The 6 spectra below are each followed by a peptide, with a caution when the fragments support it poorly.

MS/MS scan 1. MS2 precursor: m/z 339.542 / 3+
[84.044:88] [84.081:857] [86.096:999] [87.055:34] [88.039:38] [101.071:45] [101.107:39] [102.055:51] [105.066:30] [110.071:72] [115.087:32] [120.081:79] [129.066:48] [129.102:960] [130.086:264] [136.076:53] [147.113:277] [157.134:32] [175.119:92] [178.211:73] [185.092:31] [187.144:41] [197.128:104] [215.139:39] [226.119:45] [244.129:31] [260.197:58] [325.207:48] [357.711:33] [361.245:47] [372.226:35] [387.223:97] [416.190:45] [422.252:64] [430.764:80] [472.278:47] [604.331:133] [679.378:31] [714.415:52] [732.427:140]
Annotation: 147.11 = y1+ +K, 260.20 = y2+ +L, 361.25 = y3+ +T, 604.33 = y5+ +DQ, 732.43 = y6+ +K, 430.76 = y7++ +K, 129.10 = y1-H2O+, 130.09 = y1-NH3+, 472.28 = y4-NH3+, 714.42 = y6-H2O+, 357.71 = y6-H2O++, 422.25 = y7-NH3++, 187.14 = internal TL-CO, 197.13 = internal TL-H2O, 215.14 = internal TL, 244.13 = internal KD, 372.23 = internal KKD, 84.04 = Imm-Q-NH3, 84.08 = Imm-K-NH3, 86.10 = Imm-L/I, 88.04 = Imm-D, 101.07 = Imm-Q, 101.11 = Imm-K
Proposed sequence: [Acetyl]-LKKDQTLK as its M+1 isotope (confidence 90%)
Elemental formula: C45H82N12O14 | Monoisotopic mass: 1014.6073 Da | Measured neutral mass: 1015.604 Da (M+1 peak)

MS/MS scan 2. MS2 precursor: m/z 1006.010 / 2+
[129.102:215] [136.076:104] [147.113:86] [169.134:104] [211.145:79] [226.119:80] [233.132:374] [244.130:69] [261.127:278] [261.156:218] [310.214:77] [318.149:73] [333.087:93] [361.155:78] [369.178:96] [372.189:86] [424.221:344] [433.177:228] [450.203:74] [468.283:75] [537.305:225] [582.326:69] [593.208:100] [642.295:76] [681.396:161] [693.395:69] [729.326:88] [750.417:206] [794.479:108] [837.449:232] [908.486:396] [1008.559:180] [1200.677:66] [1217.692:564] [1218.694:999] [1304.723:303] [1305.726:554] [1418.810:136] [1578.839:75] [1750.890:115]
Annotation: 147.11 = y1+ +K, 261.16 = y2+ +N, 424.22 = y3+ +Y, 537.31 = y4+ +I, 693.40 = y6+ +GV, 750.42 = y7+ +G, 837.45 = y8+ +S, 908.49 = y9+ +A, 1217.69 = y12+ +PLV, 1304.72 = y13+ +S, 261.13 = b2+ +M[Oxidation]L, 318.15 = b3+ +G, 433.18 = b4+ +D, 593.21 = b5+ +C[Carbamidomethyl], 129.10 = y1-H2O+, 244.13 = y2-NH3+, 1200.68 = y12-NH3+, 369.18 = b4-CH4SO+, 642.30 = b6-CH4SO+, 729.33 = b7-CH4SO+, 233.13 = a2+, 211.15 = internal PL, 310.21 = internal PLV, 333.09 = internal GDC[Carbamidomethyl], 361.16 = internal C[Carbamidomethyl]LS, 468.28 = internal PLVAS, 136.08 = Imm-Y, 1218.69 = y12+ iso1, 1305.73 = y13+ iso1
Proposed sequence: M[Oxidation]LGDC[Carbamidomethyl]LSPLVASGGVIYNK as its M+1 isotope (confidence 99%)
Elemental formula: C87H144N22O28S2 | Monoisotopic mass: 2008.9962 Da | Measured neutral mass: 2010.005 Da (M+1 peak)

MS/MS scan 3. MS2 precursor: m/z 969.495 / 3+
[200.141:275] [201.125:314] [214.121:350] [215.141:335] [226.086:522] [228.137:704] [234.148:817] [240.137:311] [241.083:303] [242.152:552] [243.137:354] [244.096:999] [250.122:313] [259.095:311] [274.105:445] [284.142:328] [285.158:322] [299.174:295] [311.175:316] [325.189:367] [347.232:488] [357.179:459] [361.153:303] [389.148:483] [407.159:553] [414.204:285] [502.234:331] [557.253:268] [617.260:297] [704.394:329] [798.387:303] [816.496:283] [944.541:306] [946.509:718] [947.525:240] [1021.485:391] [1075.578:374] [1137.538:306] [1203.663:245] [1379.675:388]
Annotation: none made
Proposed sequence: unknown
Measured neutral mass: 2905.463 Da

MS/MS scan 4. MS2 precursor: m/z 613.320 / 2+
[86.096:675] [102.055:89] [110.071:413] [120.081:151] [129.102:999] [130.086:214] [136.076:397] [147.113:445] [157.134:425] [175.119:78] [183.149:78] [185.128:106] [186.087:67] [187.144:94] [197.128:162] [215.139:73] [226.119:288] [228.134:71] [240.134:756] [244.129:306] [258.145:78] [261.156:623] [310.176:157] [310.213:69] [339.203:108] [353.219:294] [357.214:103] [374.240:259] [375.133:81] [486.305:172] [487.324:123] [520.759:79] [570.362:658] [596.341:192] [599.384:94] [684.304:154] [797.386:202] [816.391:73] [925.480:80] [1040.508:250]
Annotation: 147.11 = y1+ +K, 310.18 = y2+ +Y, 684.30 = y5+ +C[Carbamidomethyl]DV, 797.39 = y6+ +L, 925.48 = y7+ +K, 1040.51 = y8+ +D, 520.76 = y8++, 185.13 = b2+ +AI, 816.39 = b7+, 129.10 = y1-H2O+, 130.09 = y1-NH3+, 157.13 = a2+, 357.21 = internal IDK, 375.13 = internal C[Carbamidomethyl]DV, 86.10 = Imm-L/I, 136.08 = Imm-Y
Proposed sequence: AIDKLC[Carbamidomethyl]DVYK as its M+1 isotope (confidence 99%)
Elemental formula: C54H89N13O17S | Monoisotopic mass: 1223.6220 Da | Measured neutral mass: 1224.625 Da (M+1 peak)

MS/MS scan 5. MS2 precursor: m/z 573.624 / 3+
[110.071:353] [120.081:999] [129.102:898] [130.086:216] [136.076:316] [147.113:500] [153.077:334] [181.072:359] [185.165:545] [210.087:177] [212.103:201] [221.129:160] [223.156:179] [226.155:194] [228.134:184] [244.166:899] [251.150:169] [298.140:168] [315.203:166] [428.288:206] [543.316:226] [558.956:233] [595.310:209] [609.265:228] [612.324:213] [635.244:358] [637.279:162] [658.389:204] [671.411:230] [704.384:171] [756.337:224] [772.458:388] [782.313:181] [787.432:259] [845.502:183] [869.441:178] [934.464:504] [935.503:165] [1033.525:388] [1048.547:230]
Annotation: 147.11 = y1+ +K, 244.17 = y2+ +P, 315.20 = y3+ +A, 428.29 = y4+ +I, 543.32 = y5+ +D, 671.41 = y6+ +K, 772.46 = y7+ +T, 129.10 = y1-H2O+, 130.09 = y1-NH3+, 226.16 = y2-H2O+, 110.07 = Imm-H, 120.08 = Imm-F
Proposed sequence: [Acetyl]-HINEDFFTKDIAPK as its M+2 isotope (confidence 80%); [Acetyl]-HIN[Deamidated]EDFFTKDIAPK as its M+1 isotope (confidence 20%)
Measured neutral mass: 1717.850 Da (M+2 peak)

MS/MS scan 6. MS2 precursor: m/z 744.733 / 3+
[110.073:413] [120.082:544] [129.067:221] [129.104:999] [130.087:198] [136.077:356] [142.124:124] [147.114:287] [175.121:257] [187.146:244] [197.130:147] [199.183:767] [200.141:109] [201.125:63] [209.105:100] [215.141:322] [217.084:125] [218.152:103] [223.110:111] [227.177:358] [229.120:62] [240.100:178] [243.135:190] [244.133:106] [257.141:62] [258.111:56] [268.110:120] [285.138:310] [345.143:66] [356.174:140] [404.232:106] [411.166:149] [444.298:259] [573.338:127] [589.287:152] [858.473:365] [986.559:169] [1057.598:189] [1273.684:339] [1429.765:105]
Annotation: none made
Proposed sequence: no confident match
Measured neutral mass: 2231.177 Da

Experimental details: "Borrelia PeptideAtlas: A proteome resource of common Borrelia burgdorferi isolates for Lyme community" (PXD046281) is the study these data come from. The sample was taken from Borreliella burgdorferi.